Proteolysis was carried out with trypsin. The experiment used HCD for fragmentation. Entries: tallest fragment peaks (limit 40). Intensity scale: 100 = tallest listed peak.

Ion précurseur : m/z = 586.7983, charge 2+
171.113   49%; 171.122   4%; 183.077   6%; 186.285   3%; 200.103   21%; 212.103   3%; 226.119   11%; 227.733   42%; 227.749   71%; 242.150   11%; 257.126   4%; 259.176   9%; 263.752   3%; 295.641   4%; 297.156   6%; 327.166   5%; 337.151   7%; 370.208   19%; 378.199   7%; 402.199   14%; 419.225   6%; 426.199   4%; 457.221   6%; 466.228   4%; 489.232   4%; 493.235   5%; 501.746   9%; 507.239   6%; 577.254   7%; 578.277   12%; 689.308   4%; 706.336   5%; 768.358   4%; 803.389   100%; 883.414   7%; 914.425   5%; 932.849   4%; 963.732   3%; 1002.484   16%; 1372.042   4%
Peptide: AVAQPQAEGSSK
Match probability: 0.99
Chemical formula: C48H81N15O19
Calculated mass: 1171.5833 Da
Share of listed intensity explained: 62%
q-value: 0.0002
Measured neutral mass: 1171.582 Da
Interpreted peaks:
mz,ion
171.11,b2
200.10,int AQ
226.12,int QP
242.15,b3
297.16,int AQP
370.21,b4
378.20,y4
402.20,y8(2+)
426.20,int PQAE
457.22,y9-H2O(2+)
466.23,y9(2+)
489.23,y5-H2O
493.24,y10-NH3(2+)
501.75,y10(2+)
507.24,y5
578.28,y6
689.31,y7-NH3
706.34,y7
803.39,y8
914.43,y9-NH3
1002.48,y10